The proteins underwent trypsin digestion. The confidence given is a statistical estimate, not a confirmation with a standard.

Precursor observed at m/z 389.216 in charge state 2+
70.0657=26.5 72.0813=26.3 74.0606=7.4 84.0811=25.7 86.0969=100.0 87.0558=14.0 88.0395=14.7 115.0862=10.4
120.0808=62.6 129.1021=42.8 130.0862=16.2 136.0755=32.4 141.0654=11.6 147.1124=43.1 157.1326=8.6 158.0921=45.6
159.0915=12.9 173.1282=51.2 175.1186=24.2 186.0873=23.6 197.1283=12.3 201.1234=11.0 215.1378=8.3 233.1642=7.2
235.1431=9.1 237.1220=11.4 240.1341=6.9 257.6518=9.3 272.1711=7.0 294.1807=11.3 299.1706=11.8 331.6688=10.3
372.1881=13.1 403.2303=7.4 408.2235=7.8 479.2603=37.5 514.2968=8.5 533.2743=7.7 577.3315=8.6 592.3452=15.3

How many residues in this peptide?
7 residues long.

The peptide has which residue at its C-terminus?
The residue is lysine (K).

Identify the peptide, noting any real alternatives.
{"NAIANFK": "confident, 99%"}

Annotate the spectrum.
[(84.0811, "imm(K-NH3)"), (86.0969, "imm(L/I)"), (87.0558, "a(1)"), (120.0808, "imm(F)"), (129.1021, "y(1)-H2O"), (130.0862, "y(1)-NH3"), (147.1124, "y(1)"), (158.0921, "a(2)"), (186.0873, "b(2)"), (240.1341, "y(4) 2+"), (294.1807, "y(2)"), (299.1706, "b(3)"), (408.2235, "y(3)"), (479.2603, "y(4)"), (592.3452, "y(5)")]

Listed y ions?
y1, y2, y3, y4 and y5.

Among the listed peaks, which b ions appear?
b2 and b3.

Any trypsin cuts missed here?
No missed cleavages.